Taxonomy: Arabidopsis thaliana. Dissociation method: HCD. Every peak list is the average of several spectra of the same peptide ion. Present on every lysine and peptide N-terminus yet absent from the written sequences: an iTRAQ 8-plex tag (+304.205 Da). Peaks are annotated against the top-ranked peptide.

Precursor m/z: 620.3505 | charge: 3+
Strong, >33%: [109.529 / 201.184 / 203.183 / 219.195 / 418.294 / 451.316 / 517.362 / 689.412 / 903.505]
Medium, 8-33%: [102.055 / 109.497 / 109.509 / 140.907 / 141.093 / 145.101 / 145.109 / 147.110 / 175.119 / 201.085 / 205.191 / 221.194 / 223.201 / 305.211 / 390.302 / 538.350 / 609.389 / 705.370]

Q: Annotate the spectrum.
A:
y1	451.316
y2	538.350
y3	609.389
b1	418.294
b2	517.362
b4	689.412
b6	903.505
a1	390.302
int. AE	201.085
Imm-E	102.055
whole tag	305.211

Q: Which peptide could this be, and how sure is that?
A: LVGDVDFAEASK
Match confidence: high

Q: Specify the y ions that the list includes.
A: y1, y2 and y3.

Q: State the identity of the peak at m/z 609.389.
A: The identity of the m/z 609.389 peak is y3: the last 3 residues (ASK), charge 1+.

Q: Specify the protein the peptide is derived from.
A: Bifunctional protein FolD 2 (FOLD2, Q9LHH7), residues 254 to 265.